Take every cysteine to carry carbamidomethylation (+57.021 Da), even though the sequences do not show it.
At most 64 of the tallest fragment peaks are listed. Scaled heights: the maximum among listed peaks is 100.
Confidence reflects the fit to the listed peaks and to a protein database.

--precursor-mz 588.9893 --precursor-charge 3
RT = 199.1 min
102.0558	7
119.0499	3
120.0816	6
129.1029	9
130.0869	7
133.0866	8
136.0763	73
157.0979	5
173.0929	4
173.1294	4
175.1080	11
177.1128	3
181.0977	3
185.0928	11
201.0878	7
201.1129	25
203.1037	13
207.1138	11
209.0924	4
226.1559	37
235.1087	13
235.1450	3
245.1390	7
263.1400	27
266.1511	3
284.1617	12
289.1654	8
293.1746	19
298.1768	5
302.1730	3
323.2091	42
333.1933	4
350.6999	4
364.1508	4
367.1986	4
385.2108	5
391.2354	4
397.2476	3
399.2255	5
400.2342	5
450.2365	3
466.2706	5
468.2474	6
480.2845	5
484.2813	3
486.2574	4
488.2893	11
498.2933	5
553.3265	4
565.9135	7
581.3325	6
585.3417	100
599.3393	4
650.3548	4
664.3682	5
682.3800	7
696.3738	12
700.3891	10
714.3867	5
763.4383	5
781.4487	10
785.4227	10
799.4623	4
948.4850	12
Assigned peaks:
m/z 263.1400: y2 +PF
m/z 391.2354: y3 +K
m/z 488.2893: y4 +P
m/z 585.3417: y5 +P
m/z 293.1746: y5++
m/z 714.3867: y6 +E
m/z 785.4227: y7 +A
m/z 948.4850: y8 +Y
m/z 203.1037: b2 +TT
m/z 302.1730: b3 +V
m/z 696.3738: y6-H2O
m/z 185.0928: b2-H2O
m/z 284.1617: b3-H2O
m/z 385.2108: b4-H2O
m/z 486.2574: b5-H2O
m/z 599.3393: b6-H2O
m/z 700.3891: b7-H2O
m/z 799.4623: b8-H2O
m/z 175.1080: a2
m/z 173.0929: internal AE-CO
m/z 201.0878: internal AE
m/z 207.1138: internal YA-CO
m/z 226.1559: internal PK
m/z 235.1087: internal YA
m/z 323.2091: internal PPK
m/z 364.1508: internal YAE
m/z 102.0558: imm. E
m/z 120.0816: imm. F
m/z 136.0763: imm. Y
Ranked matches:
1) TTVTTITVYAEPPKPF (99%)
Mods: none; Calculated monoisotopic mass: 1763.9346 Da; Bonds covered: 9 of 15; Protein match: Cell adhesion molecule CEACAM5 (CEACAM5, P06731); Species: Homo sapiens; Order not shown by the fragments: T4-V8, P15-F16

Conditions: The sample originates from Homo sapiens. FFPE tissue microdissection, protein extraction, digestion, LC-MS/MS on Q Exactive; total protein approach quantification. Fragmentation mode: HCD.